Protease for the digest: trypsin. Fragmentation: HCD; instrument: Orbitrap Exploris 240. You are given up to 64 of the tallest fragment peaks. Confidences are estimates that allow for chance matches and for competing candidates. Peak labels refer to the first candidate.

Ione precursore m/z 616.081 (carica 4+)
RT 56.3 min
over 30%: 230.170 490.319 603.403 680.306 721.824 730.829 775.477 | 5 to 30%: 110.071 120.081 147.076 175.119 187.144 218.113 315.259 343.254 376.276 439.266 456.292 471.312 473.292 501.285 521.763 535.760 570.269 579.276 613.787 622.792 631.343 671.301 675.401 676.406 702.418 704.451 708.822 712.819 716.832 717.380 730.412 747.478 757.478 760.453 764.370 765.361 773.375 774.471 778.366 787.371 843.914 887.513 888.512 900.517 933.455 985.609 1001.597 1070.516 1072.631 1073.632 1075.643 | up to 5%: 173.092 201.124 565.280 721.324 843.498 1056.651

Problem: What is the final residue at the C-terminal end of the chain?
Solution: K, lysine.

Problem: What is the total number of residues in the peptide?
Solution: Its length is 18 residues.

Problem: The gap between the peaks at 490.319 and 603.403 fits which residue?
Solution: The distance between the peaks is 113.084, which fits the residue mass of leucine or isoleucine (L/I), 113.084.

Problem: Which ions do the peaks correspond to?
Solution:
imm(H): 110.07
internal AT: 173.09
intact tag: 230.17
y1: 376.28
y2-NH3: 473.29
y2: 490.32
b7(2+): 535.76
b8-H2O(2+): 570.27
b8(2+): 579.28
y3: 603.40
b9-H2O(2+): 613.79
b9(2+): 622.79
b10-H2O(2+): 671.30
b10(2+): 680.31
y4: 704.45
b4: 717.38
b11-H2O(2+): 721.82
b11(2+): 730.83
y5-H2O: 757.48
b12-H2O(2+): 778.37
b12(2+): 787.37
b13(2+): 843.91
b6: 933.46
b7: 1070.52

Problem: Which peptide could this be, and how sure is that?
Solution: (tmt)-VC(cam)IDSEHSSDTLLATLNK(tmt)
Reliability: near certain, 99%
Looks chimeric with: (tmt)-IQFGVPLAR, 2+, precursor 615.38. Ions: y1 175.12, y4 456.29, b2 471.31, b4 675.40, b5 774.47, y8 887.51